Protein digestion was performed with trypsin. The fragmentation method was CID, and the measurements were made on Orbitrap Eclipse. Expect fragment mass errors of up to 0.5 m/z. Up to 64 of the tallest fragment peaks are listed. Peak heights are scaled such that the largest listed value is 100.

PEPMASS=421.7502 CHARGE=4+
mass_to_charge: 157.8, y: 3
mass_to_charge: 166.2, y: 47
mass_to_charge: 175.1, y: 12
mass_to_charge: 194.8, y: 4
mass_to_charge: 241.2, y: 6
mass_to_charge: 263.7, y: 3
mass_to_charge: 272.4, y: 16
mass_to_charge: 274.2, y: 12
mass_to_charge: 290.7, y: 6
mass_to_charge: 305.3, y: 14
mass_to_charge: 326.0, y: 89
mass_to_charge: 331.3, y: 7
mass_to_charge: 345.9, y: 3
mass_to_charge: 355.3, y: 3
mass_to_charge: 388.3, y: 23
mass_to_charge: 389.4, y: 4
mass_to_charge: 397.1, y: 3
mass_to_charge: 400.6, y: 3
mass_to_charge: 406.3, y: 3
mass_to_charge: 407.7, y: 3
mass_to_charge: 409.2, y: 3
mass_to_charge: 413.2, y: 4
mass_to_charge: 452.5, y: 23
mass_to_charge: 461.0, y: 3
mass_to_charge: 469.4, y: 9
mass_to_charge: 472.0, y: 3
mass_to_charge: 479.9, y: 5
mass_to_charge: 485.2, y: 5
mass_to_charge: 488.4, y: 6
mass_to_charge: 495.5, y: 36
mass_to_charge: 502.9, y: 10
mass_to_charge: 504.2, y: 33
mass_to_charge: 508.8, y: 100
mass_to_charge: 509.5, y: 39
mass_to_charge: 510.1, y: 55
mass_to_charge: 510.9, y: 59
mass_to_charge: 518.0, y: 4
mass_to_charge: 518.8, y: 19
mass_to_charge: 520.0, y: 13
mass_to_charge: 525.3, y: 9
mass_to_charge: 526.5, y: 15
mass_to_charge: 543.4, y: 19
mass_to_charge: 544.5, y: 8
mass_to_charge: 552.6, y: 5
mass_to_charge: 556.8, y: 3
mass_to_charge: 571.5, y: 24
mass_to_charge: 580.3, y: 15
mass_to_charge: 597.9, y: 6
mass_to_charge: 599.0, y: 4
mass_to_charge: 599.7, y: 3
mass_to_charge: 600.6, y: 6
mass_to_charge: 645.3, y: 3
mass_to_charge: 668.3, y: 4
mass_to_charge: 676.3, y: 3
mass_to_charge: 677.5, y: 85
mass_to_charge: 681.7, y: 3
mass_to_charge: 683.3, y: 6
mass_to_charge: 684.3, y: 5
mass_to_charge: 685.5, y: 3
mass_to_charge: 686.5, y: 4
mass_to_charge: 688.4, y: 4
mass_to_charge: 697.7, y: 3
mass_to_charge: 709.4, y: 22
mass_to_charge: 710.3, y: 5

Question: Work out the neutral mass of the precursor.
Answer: Evaluating 4 × (m/z − 1.00728) gives 1682.972 Da.

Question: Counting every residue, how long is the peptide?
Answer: Its length is 8 residues.

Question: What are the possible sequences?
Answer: [TMTpro]-FQEK[TMTpro]PDRR
Posterior probability: 99%

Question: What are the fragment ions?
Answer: 326.0 -> y5(3+); 677.5 -> b6(2+); 166.2 -> y2(2+); 504.2 -> b7(3+); 571.5 -> b4(2+); 709.4 -> b3; 543.4 -> y4; 272.4 -> y4(2+); 580.3 -> b2; 175.1 -> y1; 525.3 -> y4-18; 544.5 -> y4+i; 331.3 -> y2; 488.4 -> y5(2+); 710.3 -> b3+i

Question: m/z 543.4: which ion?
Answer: The signal at m/z 543.4 is annotated y4: the last 4 residues (PDRR), charge 1+.

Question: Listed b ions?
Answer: b2, b3, b4, b6 and b7.

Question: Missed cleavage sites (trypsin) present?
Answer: Missed sites: 1, after R7.

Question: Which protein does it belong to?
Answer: Secernin-1 (Scrn1, Q9CZC8), residues 337 to 344.